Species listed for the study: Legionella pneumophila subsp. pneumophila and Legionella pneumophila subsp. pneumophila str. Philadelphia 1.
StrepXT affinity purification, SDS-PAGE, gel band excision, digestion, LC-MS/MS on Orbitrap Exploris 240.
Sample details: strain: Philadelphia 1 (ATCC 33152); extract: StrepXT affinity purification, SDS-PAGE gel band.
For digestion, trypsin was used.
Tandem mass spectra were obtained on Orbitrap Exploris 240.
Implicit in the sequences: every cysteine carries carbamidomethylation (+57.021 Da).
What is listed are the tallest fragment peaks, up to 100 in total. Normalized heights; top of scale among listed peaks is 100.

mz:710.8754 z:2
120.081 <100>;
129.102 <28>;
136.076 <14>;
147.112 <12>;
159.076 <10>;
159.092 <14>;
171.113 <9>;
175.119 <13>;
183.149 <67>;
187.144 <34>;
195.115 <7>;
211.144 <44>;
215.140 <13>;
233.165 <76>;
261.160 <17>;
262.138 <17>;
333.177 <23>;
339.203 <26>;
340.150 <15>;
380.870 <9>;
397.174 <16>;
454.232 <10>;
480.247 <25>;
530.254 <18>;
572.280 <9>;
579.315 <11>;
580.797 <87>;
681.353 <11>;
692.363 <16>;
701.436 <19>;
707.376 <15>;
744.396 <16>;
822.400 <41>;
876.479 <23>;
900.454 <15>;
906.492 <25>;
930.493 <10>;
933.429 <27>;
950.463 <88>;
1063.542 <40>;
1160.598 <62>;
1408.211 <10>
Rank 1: FLPLQDQVFADK (very high, 99%)
PTMs: none | Elemental formula: C67H101N15O19 | Precursor error: -2.5 ppm | Bond coverage: 10 of 11 | Taxon: Legionella pneumophila | Neutral mass: 1419.736 Da | Specificity: one end was not made by the enzyme | Order not shown by the fragments: F1-L2
Peak labels:
  120.081 F immonium
  129.102 y1-H2O
  147.112 y1
  183.149 int. LP-CO
  211.144 int. LP
  233.165 a2
  261.160 b2
  262.138 y2
  333.177 y3
  339.203 int. PLQ
  454.232 int. PLQD
  480.247 y4
  572.280 y10-NH3++
  579.315 y5
  580.797 y10++
  681.353 int. PLQDQV
  707.376 y6
  822.400 y7
  933.429 y8-NH3
  950.463 y8
  1063.542 y9
  1160.598 y10